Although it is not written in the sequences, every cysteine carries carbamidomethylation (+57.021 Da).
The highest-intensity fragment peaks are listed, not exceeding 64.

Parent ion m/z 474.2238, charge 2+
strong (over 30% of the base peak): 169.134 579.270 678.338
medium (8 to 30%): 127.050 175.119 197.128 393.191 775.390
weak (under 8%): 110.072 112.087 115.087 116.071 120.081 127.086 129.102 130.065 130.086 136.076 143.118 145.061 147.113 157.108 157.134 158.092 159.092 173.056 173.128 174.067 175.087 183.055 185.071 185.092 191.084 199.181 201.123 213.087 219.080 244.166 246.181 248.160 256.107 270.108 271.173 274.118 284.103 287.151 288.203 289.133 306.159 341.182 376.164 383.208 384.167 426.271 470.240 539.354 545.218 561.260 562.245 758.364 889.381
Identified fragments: 175.119 -> y1 | 306.159 -> y2 | 393.191 -> y3 | 579.270 -> y4 | 678.338 -> y5 | 775.390 -> y6 | 173.056 -> b2 | 270.108 -> b3 | 157.108 -> y1-H2O | 158.092 -> y1-NH3 | 289.133 -> y2-NH3 | 376.164 -> y3-NH3 | 561.260 -> y4-H2O | 562.245 -> y4-NH3 | 758.364 -> y6-NH3 | 145.061 -> a2 | 169.134 -> int. PV-CO | 185.092 -> int. DP-CO | 191.084 -> int. SM-CO | 197.128 -> int. PV | 213.087 -> int. DP | 219.080 -> int. SM | 256.107 -> int. WS-H2O | 274.118 -> int. WS | 383.208 -> int. PVW | 470.240 -> int. PVWS | 112.087 -> immonium R-NH3 | 159.092 -> immonium W
ID: GDPVWSMR
How sure: 99%
Chemical formula: C41H62N12O12S
Error: -0.0 ppm
Explained intensity: 76%
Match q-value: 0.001
Residues the ladder does not order: G1-D2

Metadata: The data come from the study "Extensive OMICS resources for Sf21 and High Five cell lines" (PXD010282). The study's record names Spodoptera frugiperda and Trichoplusia ni. Recorded for this sample: strain: Sf21; material: cells; extract: tryptic peptides, high pH reversed-phase prefractionated; method: MaxQuant Andromeda peak list, HCD FTMS. Proteins were proteolysed with trypsin. Charge deconvolution was applied to those fragments whose charge was readable.